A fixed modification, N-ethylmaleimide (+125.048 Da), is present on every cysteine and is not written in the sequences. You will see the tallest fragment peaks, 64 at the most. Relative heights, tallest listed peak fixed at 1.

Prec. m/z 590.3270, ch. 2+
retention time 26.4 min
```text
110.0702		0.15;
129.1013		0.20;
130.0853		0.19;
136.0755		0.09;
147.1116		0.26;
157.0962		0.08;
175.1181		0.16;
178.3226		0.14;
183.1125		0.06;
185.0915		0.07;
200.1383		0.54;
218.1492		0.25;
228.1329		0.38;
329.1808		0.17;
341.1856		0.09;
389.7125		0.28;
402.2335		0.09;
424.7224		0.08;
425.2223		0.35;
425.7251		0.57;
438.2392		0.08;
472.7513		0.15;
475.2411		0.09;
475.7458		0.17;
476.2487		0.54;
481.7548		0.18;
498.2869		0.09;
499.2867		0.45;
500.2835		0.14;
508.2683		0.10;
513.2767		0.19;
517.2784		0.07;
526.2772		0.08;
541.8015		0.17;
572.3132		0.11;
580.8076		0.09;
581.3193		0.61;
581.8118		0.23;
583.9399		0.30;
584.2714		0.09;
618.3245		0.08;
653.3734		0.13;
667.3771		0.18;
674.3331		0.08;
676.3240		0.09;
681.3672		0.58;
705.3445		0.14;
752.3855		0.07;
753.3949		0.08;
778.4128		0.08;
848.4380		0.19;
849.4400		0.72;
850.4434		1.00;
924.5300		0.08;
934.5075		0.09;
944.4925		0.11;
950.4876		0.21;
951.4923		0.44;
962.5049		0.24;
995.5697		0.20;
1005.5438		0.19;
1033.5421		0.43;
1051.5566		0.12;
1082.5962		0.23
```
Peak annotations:
y1 147.1116
y2 218.1492
y4 402.2335
y5 499.2867
y7 667.3771
y9 924.5300
y10 995.5697
y10^2 498.2869
y11 1082.5962
y11^2 541.8015
b2 185.0915
b5 513.2767
b7 681.3672
b7^2 341.1856
b8 778.4128
b8^2 389.7125
b9^2 438.2392
b10 962.5049
b10^2 481.7548
b11 1033.5421
b11^2 517.2784
y1-18 129.1013
y1-17 130.0853
y2-18 200.1383
b10-18 944.4925
b10-18^2 472.7513
b11-18^2 508.2683
a2 157.0962
a3 228.1329
a7 653.3734
a10 934.5075
a11 1005.5438
precursor-18^2 581.3193
precursor-17^2 581.8118
Call: PSATRPAPPSAK (0.99)
Modifications: none; Elemental formula: C51H86N16O16; Theoretical neutral mass: 1178.6408 Da; Precursor mass error: -1.1 ppm; Share of listed intensity explained: 53%; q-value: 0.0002; Specificity: one end was not made by the enzyme; Residues whose order the peaks leave open: T4-R5, P6-A7

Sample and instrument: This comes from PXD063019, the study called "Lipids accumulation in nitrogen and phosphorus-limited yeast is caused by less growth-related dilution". The study covers Yarrowia lipolytica and Rhodotorula toruloides. Recorded for this sample: strain: IFO0880; material: cells; method: label-free data-dependent acquisition, Orbitrap Fusion Lumos. The protein sample was treated with trypsin for digestion. The spectra were recorded with HCD fragmentation.